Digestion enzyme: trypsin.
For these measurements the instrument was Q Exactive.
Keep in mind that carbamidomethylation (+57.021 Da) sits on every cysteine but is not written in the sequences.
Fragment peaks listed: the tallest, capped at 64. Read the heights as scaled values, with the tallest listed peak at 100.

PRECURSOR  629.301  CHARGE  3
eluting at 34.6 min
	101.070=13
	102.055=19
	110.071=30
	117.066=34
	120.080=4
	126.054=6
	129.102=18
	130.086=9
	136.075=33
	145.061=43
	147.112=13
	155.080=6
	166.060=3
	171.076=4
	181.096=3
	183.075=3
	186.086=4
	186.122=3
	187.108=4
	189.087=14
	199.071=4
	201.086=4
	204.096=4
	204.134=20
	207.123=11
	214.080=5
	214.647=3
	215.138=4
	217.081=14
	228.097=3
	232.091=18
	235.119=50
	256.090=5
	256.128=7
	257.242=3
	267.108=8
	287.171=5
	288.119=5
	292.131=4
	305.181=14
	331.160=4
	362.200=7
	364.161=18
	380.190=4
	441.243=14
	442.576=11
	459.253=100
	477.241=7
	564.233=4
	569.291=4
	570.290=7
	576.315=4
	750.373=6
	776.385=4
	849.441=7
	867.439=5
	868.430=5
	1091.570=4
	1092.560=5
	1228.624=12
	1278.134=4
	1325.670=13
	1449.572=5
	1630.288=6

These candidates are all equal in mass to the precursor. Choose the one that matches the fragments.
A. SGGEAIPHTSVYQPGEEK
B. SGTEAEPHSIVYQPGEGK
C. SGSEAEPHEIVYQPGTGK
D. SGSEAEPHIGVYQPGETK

Answer: C (SGSEAEPHEIVYQPGTGK).

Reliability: confident, 99%
Ion assignments: y5 at 459.253, int. PH at 235.119, b2 at 145.061, a2 at 117.066, imm(Y) at 136.075, imm(H) at 110.071, y2 at 204.134, imm(E) at 102.055, y1-H2O at 129.102, int. EPH at 364.161, b3 at 232.091, int. SE-CO at 189.087, int. SE at 217.081, y3 at 305.181, y5-H2O at 441.243, y1 at 147.112, imm(Q) at 101.070, y12 at 1325.670, y11 at 1228.624, int. PH-CO at 207.123, y1-NH3 at 130.086, int. HE at 267.108, y4 at 362.200, y6-NH3 at 570.290, int. PHEI at 477.241, int. PGT at 256.128, y8 at 849.441, y7 at 750.373, int. PG at 155.080, b3-H2O at 214.080, int. SEA at 288.119, y3-H2O at 287.171, y10 at 1091.570, a3 at 204.096, int. HEI at 380.190, int. SE-H2O at 199.071, int. EA at 201.086, y2-NH3 at 187.108, int. EA-H2O at 183.075, y2-H2O at 186.122